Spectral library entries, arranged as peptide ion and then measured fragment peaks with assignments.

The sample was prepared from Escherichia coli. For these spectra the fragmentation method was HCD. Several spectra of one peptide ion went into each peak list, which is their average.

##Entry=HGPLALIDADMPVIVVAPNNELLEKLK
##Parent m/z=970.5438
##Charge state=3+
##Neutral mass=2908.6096
212.105: 6.2 [int(PN)]
215.141: 6.2
244.131: 7.7
310.215: 19.0 [int(PVI)]
409.285: 6.8 [int(PVIV)]
476.264: 7.0 [b5]
502.267: 8.9 [b10(2+)]
567.788: 13.6 [b11(2+)]
589.349: 11.0 [b6]
599.351: 24.9 [y10(2+)]
616.314: 30.2 [b12(2+)]
634.869: 12.6 [y11(2+)]
665.849: 29.1 [b13(2+)]
702.435: 12.6 [b7]
722.392: 20.7 [b14(2+)]
771.925: 6.3 [b15(2+)]
772.426: 7.7 [b15(2+) iso1]
810.405: 5.8
817.461: 8.0 [b8]
888.509: 6.7
938.496: 6.8
948.465: 12.7
986.560: 5.9
1003.528: 45.2 [b10]
1030.571: 8.4
1051.583: 9.5
1106.563: 6.5 [a11]
1134.569: 96.8 [b11]
1143.625: 6.6
1180.658: 6.2 [y10-17]
1197.692: 100.0 [y10]
1268.729: 56.6 [y11]
1330.693: 53.4 [b13]
1367.801: 40.9 [y12]
1443.777: 16.1 [b14]
1466.872: 23.7 [y13]
1542.841: 8.1 [b15]
1579.953: 10.6 [y14]
1712.946: 6.8 [b17]
1776.071: 5.7 [y16]
$$$$
Est. probability: 0.99

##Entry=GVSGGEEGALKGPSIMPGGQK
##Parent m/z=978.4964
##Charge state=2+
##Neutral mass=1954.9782
147.112: 4.2 [y1]
332.193: 6.6 [y3]
340.161: 11.3 [b5-18]
358.171: 5.5 [b5]
389.213: 6.0 [y4]
423.236: 6.0
468.258: 5.4
486.267: 100.0 [y5]
614.337: 8.7
617.308: 24.9 [y6]
726.296: 6.1
727.414: 5.2
735.391: 5.8 [y15(2+)]
744.313: 10.4 [b9]
829.404: 4.5 [a10]
839.384: 5.4 [b10-18]
856.928: 6.2 [y18(2+)]
857.399: 14.5 [b10]
886.488: 10.2
887.476: 4.8
900.450: 21.6 [y19(2+)]
914.476: 15.4 [y9]
969.488: 9.6 [precursor-18(2+)]
969.988: 12.9 [precursor-17(2+)]
971.497: 51.1 [y10]
985.493: 6.1 [b11]
1042.516: 9.5 [b12]
1099.592: 24.3 [y11]
1170.629: 6.4
1171.637: 6.7
1212.675: 14.4 [y12]
1247.630: 4.0
1283.700: 4.2
1284.708: 5.9
1314.637: 4.3
1339.686: 8.9 [b15]
1340.725: 18.7 [y14]
1452.721: 5.1 [b16-18]
1469.772: 6.1 [y15]
1470.727: 32.0 [b16]
$$$$
Est. probability: 0.99

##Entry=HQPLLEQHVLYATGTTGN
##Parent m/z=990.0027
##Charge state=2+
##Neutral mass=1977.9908
129.103: 6.6
133.061: 11.3 [y1]
136.076: 8.0 [Imm-Y]
155.093: 67.9
175.120: 8.8
190.083: 9.8 [y2]
220.120: 4.2
221.104: 12.3
248.115: 15.4 [b2-18]
249.098: 58.0 [b2-17]
266.125: 100.0 [b2]
291.130: 14.1 [y3]
299.136: 3.4
302.518: 7.4
343.163: 4.5
400.185: 5.4
492.257: 24.2
541.790: 10.7 [b9(2+)]
550.248: 9.2 [y6]
589.341: 4.3 [b5]
598.334: 13.8 [b10(2+)]
621.288: 5.2 [y7]
679.865: 5.6 [b11(2+)]
715.387: 8.2 [b12(2+)]
718.388: 28.1 [b6]
789.459: 8.2
817.456: 23.8
844.426: 5.3
846.451: 13.5 [b7]
930.538: 18.2
972.521: 7.6
983.508: 9.4 [b8]
1082.581: 10.8 [b9]
1093.609: 10.7
1164.649: 6.7
1195.661: 8.3 [b10]
1211.621: 8.4
1358.723: 6.9 [b11]
1713.890: 8.7 [y16]
$$$$
Est. probability: 0.99